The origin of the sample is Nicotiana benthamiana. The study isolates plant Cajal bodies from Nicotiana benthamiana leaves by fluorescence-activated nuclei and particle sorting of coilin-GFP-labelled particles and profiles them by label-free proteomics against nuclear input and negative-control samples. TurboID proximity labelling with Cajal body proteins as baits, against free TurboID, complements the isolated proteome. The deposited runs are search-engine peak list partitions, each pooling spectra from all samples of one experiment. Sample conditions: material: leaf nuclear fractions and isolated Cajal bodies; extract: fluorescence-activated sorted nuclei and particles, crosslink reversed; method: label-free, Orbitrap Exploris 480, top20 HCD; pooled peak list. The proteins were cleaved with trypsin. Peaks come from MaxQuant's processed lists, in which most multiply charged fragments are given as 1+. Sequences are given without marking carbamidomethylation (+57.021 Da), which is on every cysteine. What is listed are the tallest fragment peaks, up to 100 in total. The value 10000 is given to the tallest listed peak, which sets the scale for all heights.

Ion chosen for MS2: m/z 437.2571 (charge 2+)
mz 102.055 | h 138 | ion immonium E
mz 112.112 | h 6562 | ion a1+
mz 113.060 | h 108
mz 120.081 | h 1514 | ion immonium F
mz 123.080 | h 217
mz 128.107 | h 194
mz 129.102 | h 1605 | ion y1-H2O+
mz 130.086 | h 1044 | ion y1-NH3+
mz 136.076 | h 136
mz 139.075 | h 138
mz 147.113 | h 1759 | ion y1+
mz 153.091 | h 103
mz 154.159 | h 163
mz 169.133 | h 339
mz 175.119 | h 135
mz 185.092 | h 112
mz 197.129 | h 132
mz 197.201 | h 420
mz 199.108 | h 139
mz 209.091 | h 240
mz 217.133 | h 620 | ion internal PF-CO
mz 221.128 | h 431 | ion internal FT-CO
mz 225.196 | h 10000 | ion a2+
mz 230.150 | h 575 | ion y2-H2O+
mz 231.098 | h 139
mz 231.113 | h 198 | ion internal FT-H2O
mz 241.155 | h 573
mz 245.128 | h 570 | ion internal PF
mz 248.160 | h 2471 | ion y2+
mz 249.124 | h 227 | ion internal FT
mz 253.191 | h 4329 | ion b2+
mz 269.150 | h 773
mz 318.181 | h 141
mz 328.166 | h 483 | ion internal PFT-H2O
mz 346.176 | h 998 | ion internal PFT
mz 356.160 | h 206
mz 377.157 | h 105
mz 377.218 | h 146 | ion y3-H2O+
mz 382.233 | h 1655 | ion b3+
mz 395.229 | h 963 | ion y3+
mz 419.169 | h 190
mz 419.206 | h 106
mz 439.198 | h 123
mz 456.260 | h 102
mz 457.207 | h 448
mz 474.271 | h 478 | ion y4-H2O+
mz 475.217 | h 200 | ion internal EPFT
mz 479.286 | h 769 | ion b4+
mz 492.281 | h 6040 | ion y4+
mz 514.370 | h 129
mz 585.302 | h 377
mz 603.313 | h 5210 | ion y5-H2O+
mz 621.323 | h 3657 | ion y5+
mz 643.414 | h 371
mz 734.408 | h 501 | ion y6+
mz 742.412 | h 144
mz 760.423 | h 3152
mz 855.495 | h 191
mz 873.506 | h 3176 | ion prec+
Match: (+26.02)-LLEPFTK
Confidence: 0.60
Other possibilities: (+26.02)-ILEPFTK, probability 0.25; other, probability 0.15
The I/L forms fit the peaks equally well.